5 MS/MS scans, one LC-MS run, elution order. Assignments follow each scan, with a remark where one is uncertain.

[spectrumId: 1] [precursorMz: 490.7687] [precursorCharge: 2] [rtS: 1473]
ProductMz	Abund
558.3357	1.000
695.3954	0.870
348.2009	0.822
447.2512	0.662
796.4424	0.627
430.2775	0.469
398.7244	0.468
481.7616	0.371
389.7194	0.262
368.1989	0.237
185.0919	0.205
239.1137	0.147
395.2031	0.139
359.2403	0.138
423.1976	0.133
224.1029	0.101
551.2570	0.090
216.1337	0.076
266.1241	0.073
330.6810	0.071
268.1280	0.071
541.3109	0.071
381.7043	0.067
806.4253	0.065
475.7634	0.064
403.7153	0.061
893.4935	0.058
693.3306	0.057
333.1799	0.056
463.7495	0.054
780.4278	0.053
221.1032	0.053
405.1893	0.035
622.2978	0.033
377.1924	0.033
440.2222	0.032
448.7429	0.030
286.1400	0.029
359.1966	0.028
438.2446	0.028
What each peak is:
359.2403 y3
430.2775 y4
558.3357 y5
695.3954 y6
348.2009 y6²⁺
796.4424 y7
398.7244 y7²⁺
893.4935 y8
447.2512 y8²⁺
185.0919 b2
286.1400 b3
423.1976 b4
551.2570 b5
622.2978 b6
693.3306 b7
403.7153 b8²⁺
541.3109 y5-NH3
389.7194 y7-H2O²⁺
438.2446 y8-H2O²⁺
268.1280 b3-H2O
405.1893 b4-H2O
395.2031 a4
481.7616 precursor-H2O²⁺
221.1032 int. TH-H2O
239.1137 int. TH
266.1241 int. HQ
Likeliest peptide: SPTHQAALR (99%)
Chemical formula: C41H69N15O13 | Theoretical neutral mass: 979.5199 Da | Order not fixed by the main ion series: none

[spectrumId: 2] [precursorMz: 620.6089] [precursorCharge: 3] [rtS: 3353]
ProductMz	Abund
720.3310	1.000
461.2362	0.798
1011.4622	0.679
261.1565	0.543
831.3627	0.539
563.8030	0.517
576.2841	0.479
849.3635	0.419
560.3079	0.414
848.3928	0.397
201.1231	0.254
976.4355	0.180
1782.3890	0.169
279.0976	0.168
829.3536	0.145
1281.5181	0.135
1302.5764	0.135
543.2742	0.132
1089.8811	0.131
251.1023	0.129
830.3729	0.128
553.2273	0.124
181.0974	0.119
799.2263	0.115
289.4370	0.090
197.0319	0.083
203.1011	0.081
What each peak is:
261.1565 y2
461.2362 y4
560.3079 y5
720.3310 y6
848.3928 y7
1011.4622 y8
201.1231 b2
849.3635 b8
543.2742 y5-NH3
830.3729 y7-H2O
831.3627 b8-H2O
Likeliest peptide: LSLEDSGM(ox)YQC(cam)VAENK (90%)
Chemical formula: C76H122N20O30S2 | Theoretical neutral mass: 1858.8077 Da | Order not fixed by the main ion series: L1-S2, L3-M8, A13-E14, N15-K16

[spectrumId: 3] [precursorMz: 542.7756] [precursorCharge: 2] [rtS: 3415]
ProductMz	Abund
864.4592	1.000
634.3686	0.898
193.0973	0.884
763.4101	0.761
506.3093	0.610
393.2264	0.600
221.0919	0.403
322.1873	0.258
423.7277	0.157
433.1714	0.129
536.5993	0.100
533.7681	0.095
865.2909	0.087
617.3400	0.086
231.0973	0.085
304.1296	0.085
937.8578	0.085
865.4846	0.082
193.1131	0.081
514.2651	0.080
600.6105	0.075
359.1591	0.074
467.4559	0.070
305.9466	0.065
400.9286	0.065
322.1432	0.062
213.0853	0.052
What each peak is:
322.1873 y2
393.2264 y3
506.3093 y4
634.3686 y5
763.4101 y6
864.4592 y7
514.2651 y8²⁺
221.0919 b2
322.1432 b3
617.3400 y5-NH3
423.7277 y7-H2O²⁺
304.1296 b3-H2O
433.1714 b4-H2O
193.0973 a2
533.7681 precursor-H2O²⁺
213.0853 int. TQ(deam)-H2O
231.0973 int. TQ(deam)
359.1591 int. TQ(deam)Q
Likeliest peptide: GYTQ(deam)QLAFR (99%)
Chemical formula: C49H73N13O15 | Theoretical neutral mass: 1083.5349 Da | Order not fixed by the main ion series: F8-R9

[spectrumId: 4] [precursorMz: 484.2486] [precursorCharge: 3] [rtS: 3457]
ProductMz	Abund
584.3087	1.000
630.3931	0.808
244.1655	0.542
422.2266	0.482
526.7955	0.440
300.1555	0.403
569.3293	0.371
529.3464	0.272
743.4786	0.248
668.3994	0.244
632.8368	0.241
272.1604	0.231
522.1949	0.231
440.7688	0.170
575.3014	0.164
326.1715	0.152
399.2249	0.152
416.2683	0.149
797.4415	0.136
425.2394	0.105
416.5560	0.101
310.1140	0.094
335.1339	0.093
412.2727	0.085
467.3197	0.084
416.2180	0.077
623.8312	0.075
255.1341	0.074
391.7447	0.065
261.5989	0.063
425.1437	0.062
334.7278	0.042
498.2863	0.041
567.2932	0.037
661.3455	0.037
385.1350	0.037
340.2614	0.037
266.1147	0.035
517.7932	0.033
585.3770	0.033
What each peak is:
529.3464 y4
630.3931 y5
743.4786 y6
440.7688 y7²⁺
498.2863 y8²⁺
526.7955 y9²⁺
584.3087 y10²⁺
632.8368 y11²⁺
422.2266 y11³⁺
661.3455 y12²⁺
517.7932 y9-H2O²⁺
575.3014 y10-H2O²⁺
623.8312 y11-H2O²⁺
266.1147 b3-H2O
310.1140 int. GDH
385.1350 int. PN(deam)GD
425.1437 int. N(deam)GDH
522.1949 int. PN(deam)GDH
Likeliest peptide: EGPN(deam)GDHITLQLR (99%)
Chemical formula: C61H99N19O22 | Theoretical neutral mass: 1449.7212 Da | Order not fixed by the main ion series: L10-R13

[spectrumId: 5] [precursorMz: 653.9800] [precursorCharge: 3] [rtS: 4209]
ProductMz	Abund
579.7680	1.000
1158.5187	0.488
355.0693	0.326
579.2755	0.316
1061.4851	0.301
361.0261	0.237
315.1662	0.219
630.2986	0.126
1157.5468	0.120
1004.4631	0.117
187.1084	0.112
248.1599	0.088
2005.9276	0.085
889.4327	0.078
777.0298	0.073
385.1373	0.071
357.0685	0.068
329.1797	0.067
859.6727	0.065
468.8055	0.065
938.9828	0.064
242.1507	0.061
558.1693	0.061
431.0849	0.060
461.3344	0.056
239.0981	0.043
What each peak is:
248.1599 y2
889.4327 y8
1004.4631 y9
1061.4851 y10
1158.5187 y11
579.7680 y11²⁺
630.2986 y12²⁺
187.1084 b2
315.1662 b3
242.1507 int. QL
385.1373 int. PGDD
Likeliest peptide: SVQLSWTPGDDNN(deam)SPITK (50%); alternatively SVQLSWTPGDDN(deam)NSPITK (40%)

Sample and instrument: Sampled organism(s): Homo sapiens. Microvesicles isolated from pooled cerebrospinal fluid; proteins separated by SDS-PAGE, gel lanes cut into bands and digested; LC-MS/MS on Q Exactive instruments. Sample conditions: material: cerebrospinal fluid microvesicles. Protein cleavage by trypsin. The technique used to fragment the peptides was HCD.